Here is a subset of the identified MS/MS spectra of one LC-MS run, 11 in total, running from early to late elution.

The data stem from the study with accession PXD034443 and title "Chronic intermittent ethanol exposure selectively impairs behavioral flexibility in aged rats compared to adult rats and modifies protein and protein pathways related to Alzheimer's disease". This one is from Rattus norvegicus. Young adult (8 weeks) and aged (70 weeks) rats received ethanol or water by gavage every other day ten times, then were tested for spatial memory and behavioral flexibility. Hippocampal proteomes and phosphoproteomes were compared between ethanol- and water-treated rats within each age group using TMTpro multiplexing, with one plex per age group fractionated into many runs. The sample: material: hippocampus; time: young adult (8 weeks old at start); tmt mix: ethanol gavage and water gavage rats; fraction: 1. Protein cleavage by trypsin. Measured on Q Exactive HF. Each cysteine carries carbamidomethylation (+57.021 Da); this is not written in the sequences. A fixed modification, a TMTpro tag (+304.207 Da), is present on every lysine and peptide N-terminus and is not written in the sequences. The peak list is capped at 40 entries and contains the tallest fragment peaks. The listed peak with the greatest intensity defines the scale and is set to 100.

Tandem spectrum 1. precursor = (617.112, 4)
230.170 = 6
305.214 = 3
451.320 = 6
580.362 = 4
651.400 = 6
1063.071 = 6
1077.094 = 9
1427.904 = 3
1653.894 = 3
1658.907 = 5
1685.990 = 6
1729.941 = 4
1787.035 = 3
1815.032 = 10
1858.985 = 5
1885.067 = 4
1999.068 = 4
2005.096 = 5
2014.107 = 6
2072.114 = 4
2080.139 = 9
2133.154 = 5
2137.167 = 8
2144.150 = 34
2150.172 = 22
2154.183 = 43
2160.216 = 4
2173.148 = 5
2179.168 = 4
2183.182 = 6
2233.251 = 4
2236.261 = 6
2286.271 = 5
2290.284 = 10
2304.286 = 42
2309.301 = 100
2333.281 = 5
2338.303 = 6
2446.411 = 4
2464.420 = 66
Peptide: KKEEEEEAEK
Confidence: 90%
Modified residues: only the fixed ones
Protein's organism: Rattus norvegicus
Identified fragments:
451.32 y1
580.36 y2
651.40 y3
1427.90 b4
1685.99 b6
1815.03 b7
1787.04 a7
305.21 intact tag

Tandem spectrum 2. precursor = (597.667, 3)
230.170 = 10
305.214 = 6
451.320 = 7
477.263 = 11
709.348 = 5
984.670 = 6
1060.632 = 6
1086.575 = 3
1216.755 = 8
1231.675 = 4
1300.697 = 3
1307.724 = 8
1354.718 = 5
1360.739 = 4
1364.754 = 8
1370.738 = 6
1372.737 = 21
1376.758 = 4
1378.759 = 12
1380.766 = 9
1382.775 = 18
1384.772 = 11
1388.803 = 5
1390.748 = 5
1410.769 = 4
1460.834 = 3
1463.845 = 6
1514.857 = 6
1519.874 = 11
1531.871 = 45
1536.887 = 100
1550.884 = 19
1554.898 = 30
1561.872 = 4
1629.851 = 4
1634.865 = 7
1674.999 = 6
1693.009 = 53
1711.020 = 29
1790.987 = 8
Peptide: GDYS[Phospho]TKK
Confidence: 90%
Modified residues: phosphorylation on S4
Identified fragments:
451.32 y1
984.67 y3
477.26 b2
1216.76 y5-H3PO4
709.35 b4-H3PO4
1790.99 prec
305.21 intact tag

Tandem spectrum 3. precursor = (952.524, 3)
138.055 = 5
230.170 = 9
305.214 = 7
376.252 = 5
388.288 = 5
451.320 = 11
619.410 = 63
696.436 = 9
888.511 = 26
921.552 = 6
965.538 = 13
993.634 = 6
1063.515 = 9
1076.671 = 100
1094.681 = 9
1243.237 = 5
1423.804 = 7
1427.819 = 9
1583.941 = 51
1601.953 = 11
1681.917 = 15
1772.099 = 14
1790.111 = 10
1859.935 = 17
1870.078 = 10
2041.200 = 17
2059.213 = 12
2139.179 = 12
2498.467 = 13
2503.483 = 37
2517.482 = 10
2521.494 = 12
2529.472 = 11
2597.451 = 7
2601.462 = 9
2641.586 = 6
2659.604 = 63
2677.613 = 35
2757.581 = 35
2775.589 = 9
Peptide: AANKT[Phospho]PPKS[Phospho]PGDPAK
Confidence: 90%
Modified residues: phosphorylation on T5 and phosphorylation on S9
Protein's organism: Rattus norvegicus
Identified fragments:
451.32 y1
619.41 y3
888.51 y6
1681.92 y10
376.25 b1
993.63 b4
1583.94 y10-H3PO4
1076.67 b5-H3PO4
1870.08 b9-H3PO4
2139.18 b12-H3PO4
305.21 intact tag

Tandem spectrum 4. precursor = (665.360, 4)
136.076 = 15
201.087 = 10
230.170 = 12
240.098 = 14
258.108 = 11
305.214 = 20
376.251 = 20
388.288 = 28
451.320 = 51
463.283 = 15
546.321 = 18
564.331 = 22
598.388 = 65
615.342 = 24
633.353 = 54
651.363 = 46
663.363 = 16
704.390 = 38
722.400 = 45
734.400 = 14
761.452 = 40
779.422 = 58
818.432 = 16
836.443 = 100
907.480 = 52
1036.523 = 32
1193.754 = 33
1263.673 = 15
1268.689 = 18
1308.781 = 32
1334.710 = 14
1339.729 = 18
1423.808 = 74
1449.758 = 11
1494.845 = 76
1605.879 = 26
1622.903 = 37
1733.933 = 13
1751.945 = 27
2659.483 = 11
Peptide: ASTSAGGAEQADDKYFK
Confidence: 99%
Modified residues: only the fixed ones
Protein's organism: Rattus norvegicus
Identified fragments:
451.32 y1
598.39 y2
761.45 y3
1193.75 y4
1308.78 y5
1423.81 y6
1494.85 y7
1622.90 y8
1751.95 y9
376.25 b1
463.28 b2
564.33 b3
651.36 b4
722.40 b5
779.42 b6
836.44 b7
907.48 b8
1036.52 b9
1605.88 y8-NH3
1733.93 y9-H2O
546.32 b3-H2O
633.35 b4-H2O
704.39 b5-H2O
818.43 b7-H2O
201.09 int(AE)
240.10 int(EQ-H2O)
258.11 int(EQ)
663.36 int(DDK)
734.40 int(ADDK)
136.08 imm Y
305.21 intact tag

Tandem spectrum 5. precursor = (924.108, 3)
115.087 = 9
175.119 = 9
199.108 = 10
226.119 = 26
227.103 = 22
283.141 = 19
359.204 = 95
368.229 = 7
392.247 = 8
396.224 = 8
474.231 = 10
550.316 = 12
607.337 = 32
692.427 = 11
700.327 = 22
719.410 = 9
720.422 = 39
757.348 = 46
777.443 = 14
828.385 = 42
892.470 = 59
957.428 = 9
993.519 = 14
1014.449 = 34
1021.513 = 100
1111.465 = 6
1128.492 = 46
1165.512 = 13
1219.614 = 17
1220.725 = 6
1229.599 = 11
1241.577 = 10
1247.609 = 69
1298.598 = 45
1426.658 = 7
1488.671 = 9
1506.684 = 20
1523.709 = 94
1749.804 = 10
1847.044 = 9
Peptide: SGTGIGDEPEPQGLNGEAGPEDPSR
Confidence: 99%
Modified residues: only the fixed ones
Protein's organism: Rattus norvegicus
Identified fragments:
175.12 y1
359.20 y3
474.23 y4
700.33 y6
757.35 y7
828.39 y8
957.43 y9
1014.45 y10
1128.49 y11
1241.58 y12
1298.60 y13
1426.66 y14
1523.71 y15
1749.80 y17
392.25 b1
550.32 b3
607.34 b4
720.42 b5
777.44 b6
892.47 b7
1021.51 b8
1247.61 b10
1111.47 y11-NH3
1506.68 y15-NH3
1229.60 b10-H2O
692.43 a5
993.52 a8
1219.61 a10
199.11 int(EP-CO)
226.12 int(PQ)
227.10 int(EP)
283.14 int(PQG)
396.22 int(PQGL)

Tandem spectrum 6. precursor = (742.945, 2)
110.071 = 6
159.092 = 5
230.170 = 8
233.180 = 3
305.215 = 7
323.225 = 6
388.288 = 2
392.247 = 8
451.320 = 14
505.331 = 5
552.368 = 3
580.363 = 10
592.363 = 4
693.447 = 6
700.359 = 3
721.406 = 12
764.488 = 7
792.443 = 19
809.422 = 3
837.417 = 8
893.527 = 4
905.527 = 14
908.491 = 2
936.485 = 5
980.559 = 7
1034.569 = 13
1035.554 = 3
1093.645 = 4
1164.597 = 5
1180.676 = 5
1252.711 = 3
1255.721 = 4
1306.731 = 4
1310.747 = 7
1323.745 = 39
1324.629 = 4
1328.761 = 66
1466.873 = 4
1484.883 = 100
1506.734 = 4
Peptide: SLSEAIEK
Confidence: 99%
Modified residues: only the fixed ones
Protein's organism: Rattus norvegicus
Identified fragments:
451.32 y1
580.36 y2
693.45 y3
764.49 y4
893.53 y5
980.56 y6
1093.65 y7
392.25 b1
505.33 b2
592.36 b3
721.41 b4
792.44 b5
905.53 b6
1034.57 b7
1484.88 prec
305.22 intact tag

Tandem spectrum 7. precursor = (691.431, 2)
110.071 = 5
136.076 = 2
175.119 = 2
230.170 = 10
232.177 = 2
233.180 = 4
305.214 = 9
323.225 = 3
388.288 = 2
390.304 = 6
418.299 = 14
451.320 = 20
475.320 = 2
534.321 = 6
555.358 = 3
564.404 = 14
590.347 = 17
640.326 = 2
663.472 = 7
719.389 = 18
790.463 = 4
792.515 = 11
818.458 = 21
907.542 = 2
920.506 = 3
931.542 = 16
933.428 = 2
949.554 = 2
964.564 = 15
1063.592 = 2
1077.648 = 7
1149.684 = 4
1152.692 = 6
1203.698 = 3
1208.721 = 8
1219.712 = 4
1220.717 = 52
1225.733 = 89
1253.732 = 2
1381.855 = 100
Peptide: LGDEVLK
Confidence: 99%
Modified residues: only the fixed ones
Identified fragments:
451.32 y1
564.40 y2
663.47 y3
792.52 y4
907.54 y5
964.56 y6
418.30 b1
475.32 b2
590.35 b3
719.39 b4
818.46 b5
931.54 b6
390.30 a1
790.46 a5
1381.86 prec
305.21 intact tag

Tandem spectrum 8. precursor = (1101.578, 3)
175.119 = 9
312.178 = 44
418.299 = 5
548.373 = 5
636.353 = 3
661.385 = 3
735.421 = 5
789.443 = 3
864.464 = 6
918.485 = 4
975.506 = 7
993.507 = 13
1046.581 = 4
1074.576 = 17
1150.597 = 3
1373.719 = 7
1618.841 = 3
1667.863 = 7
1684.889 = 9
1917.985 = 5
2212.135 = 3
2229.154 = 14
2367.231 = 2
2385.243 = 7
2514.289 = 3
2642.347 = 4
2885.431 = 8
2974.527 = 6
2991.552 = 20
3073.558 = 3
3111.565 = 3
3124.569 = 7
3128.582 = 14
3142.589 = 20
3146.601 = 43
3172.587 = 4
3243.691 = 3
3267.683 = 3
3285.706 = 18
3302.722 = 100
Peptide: LNEQEGVPSVFNPPPSRPLQVNTADHR
Confidence: 90%
Modified residues: only the fixed ones
Identified fragments:
175.12 y1
312.18 y2
1150.60 y10
1684.89 y15
2229.15 y20
2385.24 y22
2514.29 y23
2642.35 y24
2885.43 y26
418.30 b1
661.39 b3
789.44 b4
918.49 b5
975.51 b6
1074.58 b7
1618.84 b12
2991.55 b25
1667.86 y15-NH3
2212.14 y20-NH3
2367.23 y22-H2O
2974.53 b25-NH3
3111.57 b26-NH3
1046.58 a7
3302.72 prec

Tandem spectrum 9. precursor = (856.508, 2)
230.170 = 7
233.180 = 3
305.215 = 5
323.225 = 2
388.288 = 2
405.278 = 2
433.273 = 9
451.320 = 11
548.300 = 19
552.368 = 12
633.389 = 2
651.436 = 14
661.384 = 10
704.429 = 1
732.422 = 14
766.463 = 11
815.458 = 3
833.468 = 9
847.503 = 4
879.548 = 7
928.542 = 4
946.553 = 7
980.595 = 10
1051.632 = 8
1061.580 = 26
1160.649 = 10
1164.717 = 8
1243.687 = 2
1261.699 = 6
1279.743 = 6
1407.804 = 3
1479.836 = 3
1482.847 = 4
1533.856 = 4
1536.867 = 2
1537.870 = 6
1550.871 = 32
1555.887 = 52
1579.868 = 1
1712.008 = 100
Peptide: QDLATLDVTK
Confidence: 99%
Modified residues: only the fixed ones
Identified fragments:
451.32 y1
552.37 y2
651.44 y3
766.46 y4
879.55 y5
980.60 y6
1051.63 y7
1164.72 y8
1279.74 y9
433.27 b1
548.30 b2
661.38 b3
732.42 b4
833.47 b5
946.55 b6
1061.58 b7
1160.65 b8
1261.70 b9
815.46 b5-H2O
928.54 b6-H2O
1243.69 b9-H2O
405.28 a1
633.39 a3
704.43 a4
847.50 prec-H2O^2+
1712.01 prec
305.22 intact tag

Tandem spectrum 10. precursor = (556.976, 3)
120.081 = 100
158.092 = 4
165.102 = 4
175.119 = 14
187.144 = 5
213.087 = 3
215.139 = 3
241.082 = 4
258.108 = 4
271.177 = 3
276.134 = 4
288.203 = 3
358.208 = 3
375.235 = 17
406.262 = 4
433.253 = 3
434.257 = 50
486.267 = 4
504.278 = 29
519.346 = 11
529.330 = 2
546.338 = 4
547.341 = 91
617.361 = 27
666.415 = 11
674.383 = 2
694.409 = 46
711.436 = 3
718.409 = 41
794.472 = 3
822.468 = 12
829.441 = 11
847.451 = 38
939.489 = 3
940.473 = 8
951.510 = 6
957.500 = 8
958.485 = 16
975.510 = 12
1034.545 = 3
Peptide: ELFQETLESLR
Confidence: 99%
Modified residues: only the fixed ones
Protein's organism: Rattus norvegicus
Identified fragments:
175.12 y1
288.20 y2
375.24 y3
504.28 y4
617.36 y5
718.41 y6
847.45 y7
975.51 y8
434.26 b1
547.34 b2
694.41 b3
822.47 b4
951.51 b5
158.09 y1-NH3
271.18 y2-NH3
358.21 y3-NH3
486.27 y4-H2O
829.44 y7-H2O
957.50 y8-H2O
958.49 y8-NH3
529.33 b2-H2O
1034.55 b6-H2O
406.26 a1
519.35 a2
666.42 a3
794.47 a4
187.14 int(TL-CO)
215.14 int(TL)
258.11 int(QE)
276.13 int(FQ)
120.08 imm F

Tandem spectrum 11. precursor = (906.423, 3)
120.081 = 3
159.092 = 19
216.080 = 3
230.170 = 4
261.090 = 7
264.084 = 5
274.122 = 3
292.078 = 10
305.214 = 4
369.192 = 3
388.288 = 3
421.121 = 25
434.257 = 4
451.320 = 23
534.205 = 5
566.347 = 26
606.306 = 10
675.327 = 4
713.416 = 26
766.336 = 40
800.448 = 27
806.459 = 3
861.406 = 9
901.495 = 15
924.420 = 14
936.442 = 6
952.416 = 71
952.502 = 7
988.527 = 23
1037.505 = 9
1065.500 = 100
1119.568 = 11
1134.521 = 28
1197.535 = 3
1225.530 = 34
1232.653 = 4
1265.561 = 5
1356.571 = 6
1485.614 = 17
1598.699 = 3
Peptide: EGDCWICMELMSTSFDK
Confidence: 99%
Modified residues: only the fixed ones
Protein's organism: Rattus norvegicus
Identified fragments:
451.32 y1
566.35 y2
713.42 y3
800.45 y4
901.50 y5
988.53 y6
1119.57 y7
1232.65 y8
434.26 b1
606.31 b3
766.34 b4
952.42 b5
1065.50 b6
1225.53 b7
1356.57 b8
1485.61 b9
1598.70 b10
924.42 a5
1037.51 a6
1197.54 a7
261.09 int(ME)
264.08 int(CM-CO)
274.12 int(IC)
292.08 int(CM)
421.12 int(CME)
534.21 int(ICME)
120.08 imm F
159.09 imm W
305.21 intact tag